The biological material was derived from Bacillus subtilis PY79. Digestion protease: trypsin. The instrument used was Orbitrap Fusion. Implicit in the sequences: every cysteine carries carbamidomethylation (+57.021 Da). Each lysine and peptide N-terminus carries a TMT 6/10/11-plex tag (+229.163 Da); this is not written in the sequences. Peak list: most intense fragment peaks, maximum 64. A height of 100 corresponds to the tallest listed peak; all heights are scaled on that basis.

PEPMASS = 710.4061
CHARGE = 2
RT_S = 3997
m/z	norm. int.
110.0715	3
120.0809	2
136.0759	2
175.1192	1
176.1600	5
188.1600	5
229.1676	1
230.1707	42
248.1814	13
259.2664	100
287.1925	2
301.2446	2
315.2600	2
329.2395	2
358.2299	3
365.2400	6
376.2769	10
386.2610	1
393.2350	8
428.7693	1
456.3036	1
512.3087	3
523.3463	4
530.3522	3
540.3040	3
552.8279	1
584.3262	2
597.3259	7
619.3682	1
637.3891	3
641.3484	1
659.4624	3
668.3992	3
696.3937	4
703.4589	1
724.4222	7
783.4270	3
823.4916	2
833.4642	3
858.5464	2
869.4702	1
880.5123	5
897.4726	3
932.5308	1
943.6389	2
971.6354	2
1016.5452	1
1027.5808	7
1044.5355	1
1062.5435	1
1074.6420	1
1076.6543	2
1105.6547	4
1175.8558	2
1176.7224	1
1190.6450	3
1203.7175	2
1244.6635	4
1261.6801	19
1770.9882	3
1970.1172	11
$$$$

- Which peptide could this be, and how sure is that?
  * YFGVSNFK 0.99

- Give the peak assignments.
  [(230.17, "tag ion"), (376.28, "y1+"), (393.24, "b1+"), (597.33, "b3+"), (724.42, "y4+"), (1027.58, "y7+"), (365.24, "a1+"), (880.51, "y6+"), (523.35, "y2+"), (696.39, "b4+"), (668.40, "a4+"), (540.30, "b2+"), (637.39, "y3+"), (897.47, "b6+"), (783.43, "b5+"), (512.31, "a2+"), (120.08, "immonium F"), (136.08, "immonium Y"), (823.49, "y5+"), (869.47, "a6+"), (1016.55, "a7+"), (1044.54, "b7+")]